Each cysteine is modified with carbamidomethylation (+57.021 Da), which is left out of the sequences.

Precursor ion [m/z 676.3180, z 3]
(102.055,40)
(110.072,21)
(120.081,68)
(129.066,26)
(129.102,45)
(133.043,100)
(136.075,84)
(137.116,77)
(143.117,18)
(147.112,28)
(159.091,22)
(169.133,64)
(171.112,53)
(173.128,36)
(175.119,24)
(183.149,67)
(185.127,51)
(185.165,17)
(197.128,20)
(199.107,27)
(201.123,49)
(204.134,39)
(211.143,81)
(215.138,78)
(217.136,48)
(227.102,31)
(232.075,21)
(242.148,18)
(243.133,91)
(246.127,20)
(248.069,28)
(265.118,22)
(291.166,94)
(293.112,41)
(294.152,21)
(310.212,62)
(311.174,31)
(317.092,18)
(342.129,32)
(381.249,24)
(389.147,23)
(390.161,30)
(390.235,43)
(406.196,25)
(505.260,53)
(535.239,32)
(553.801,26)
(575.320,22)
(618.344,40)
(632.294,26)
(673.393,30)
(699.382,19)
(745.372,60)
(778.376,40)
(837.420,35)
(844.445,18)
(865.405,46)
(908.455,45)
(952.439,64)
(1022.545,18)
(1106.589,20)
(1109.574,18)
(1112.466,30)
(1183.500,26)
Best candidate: IEYEPLVACSSCLDVSGK [99%]
Elemental formula: C86H139N21O31S2 | Intensity explained: 48% | Bond coverage: 16 of 17 | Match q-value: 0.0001 | Source protein: Nibrin (NBN, O60934) | Taxon: Homo sapiens | Neutral mass: 2025.932 Da | Order not shown by the fragments: I1-E2
Peak assignments: imm. E = 102.055, y1-H2O = 129.102, imm. C(cam) = 133.043, imm. Y = 136.075, y1 = 147.112, y2 = 204.134, a2 = 215.138, b2 = 243.133, y3 = 291.166, internal-PLV = 310.212, internal-PLVA = 381.249, internal-CLD = 389.147, y4 = 390.235, b3 = 406.196, y5 = 505.260, b4 = 535.239, y6 = 618.344, b5 = 632.294, b6 = 745.372, y7 = 778.376, b7 = 844.445, y8 = 865.405, y9 = 952.439, y10 = 1112.466, y11 = 1183.500

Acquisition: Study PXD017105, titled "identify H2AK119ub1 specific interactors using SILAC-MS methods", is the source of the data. Sample from Homo sapiens. Sample details: strain: HEK293T; material: nuclear extract pull-down; extract: mononucleosome pull-down, in-gel digest; bait: H2AK119ub1 mononucleosome and unmodified H2A mononucleosome mixed. Protein digestion was performed with trypsin. Instrument: Q Exactive; fragmentation: HCD.